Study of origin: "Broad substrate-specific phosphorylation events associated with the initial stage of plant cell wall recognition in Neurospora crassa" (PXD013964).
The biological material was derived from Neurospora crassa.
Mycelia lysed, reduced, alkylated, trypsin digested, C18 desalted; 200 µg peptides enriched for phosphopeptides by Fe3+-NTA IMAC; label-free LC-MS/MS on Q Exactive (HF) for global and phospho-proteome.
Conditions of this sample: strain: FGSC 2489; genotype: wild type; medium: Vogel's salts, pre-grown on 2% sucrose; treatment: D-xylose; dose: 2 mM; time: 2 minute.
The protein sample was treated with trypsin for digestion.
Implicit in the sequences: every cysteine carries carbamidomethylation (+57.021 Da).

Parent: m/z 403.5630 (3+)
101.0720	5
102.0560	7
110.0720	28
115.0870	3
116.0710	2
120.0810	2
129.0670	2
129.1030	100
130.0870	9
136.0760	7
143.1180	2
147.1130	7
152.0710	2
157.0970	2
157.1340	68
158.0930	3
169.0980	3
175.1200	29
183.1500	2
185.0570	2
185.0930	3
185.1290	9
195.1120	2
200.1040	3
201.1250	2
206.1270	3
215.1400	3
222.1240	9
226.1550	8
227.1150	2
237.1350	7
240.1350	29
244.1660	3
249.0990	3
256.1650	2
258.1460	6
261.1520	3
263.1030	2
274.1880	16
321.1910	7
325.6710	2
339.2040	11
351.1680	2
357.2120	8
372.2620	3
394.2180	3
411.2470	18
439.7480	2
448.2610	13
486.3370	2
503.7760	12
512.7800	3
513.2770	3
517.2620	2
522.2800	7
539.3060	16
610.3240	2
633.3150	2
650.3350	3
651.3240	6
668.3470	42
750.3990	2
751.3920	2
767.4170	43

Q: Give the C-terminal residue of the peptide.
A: R, arginine.

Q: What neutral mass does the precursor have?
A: 1207.667 Da, i.e. (m/z − 1.00728) × 3.

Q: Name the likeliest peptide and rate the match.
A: AIEKVEQHVR
Assignment confidence: almost certain

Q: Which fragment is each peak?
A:
| m/z | ion |
|---|---|
| 157.13 | a2 |
| 767.42 | y6 |
| 668.35 | y5 |
| 175.12 | y1 |
| 240.14 | int(EK-H2O) |
| 110.07 | imm. H |
| 411.25 | y3 |
| 274.19 | y2 |
| 539.31 | y4 |
| 448.26 | y7^2 |
| 503.78 | y8-H2O^2 |
| 339.20 | int(EKV-H2O) |
| 185.13 | b2 |
| 357.21 | int(EKV) |
| 102.06 | imm. E |
| 237.14 | int(HV) |
| 522.28 | y4-NH3 |
| 651.32 | y5-NH3 |
| 258.15 | int(EK) |
| 101.07 | imm. Q |
| 650.34 | y5-H2O |
| 158.09 | y1-NH3 |
| 206.13 | y3^2 |
| 512.78 | y8^2 |
| 513.28 | y8^2 13C |
| 394.22 | y3-NH3 |
| 325.67 | y5-H2O^2 |
| 439.75 | y7-NH3^2 |

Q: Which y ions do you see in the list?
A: y1, y2, y3, y4, y5, y6, y7 and y8.